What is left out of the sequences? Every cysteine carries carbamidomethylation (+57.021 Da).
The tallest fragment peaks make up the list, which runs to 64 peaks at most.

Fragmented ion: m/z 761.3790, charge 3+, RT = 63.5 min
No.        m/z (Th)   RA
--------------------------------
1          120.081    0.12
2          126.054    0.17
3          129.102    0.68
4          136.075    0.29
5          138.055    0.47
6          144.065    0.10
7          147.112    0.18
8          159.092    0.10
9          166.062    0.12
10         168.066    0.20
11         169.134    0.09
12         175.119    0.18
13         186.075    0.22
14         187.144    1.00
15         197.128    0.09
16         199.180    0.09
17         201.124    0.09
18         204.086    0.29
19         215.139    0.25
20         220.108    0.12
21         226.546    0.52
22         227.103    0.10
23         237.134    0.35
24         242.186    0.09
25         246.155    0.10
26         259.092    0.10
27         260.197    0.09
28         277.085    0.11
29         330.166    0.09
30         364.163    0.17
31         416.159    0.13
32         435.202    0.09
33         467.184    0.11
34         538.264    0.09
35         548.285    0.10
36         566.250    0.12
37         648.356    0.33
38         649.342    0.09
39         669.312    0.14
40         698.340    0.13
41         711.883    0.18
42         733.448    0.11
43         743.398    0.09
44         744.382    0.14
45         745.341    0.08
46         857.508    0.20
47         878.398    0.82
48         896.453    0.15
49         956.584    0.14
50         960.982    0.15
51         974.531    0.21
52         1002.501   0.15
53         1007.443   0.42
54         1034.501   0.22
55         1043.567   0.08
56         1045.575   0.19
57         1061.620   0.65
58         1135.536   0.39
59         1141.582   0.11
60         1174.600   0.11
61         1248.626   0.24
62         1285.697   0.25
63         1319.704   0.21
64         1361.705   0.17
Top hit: TLM[+15.9949]ETTEVILKEPENYEAR
Conf.: possible
Also possible: TLM[+15.9949]ETTEVLLKEPENYEAR [possible]
The I/L forms fit the peaks equally well.
Precursor neutral mass: 2281.115 Da
Marked peaks (best match): 187.144: a2 | 878.398: y7 | 1007.443: y8 | 1135.536: y9 | 136.075: immonium Y | 215.139: b2 | 1248.626: y10 | 1034.501: b9 | 175.119: y1 | 1361.705: y11 | 960.982: y16++ | 896.453: y15++ | 246.155: y2 | 538.264: y4 | 197.128: b2-H2O | 330.166: int. TEV

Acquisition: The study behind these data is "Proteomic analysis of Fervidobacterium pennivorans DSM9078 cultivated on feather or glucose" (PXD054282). In terms of species, the sample is from Fervidobacterium pennivorans DSM 9078. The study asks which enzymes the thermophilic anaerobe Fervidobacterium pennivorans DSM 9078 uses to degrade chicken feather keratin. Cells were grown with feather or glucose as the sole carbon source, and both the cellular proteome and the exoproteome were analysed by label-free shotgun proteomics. Recorded for this sample: strain: DSM 9078; genome: CP003260. Protein cleavage by trypsin. Data acquired on Orbitrap Exploris 480.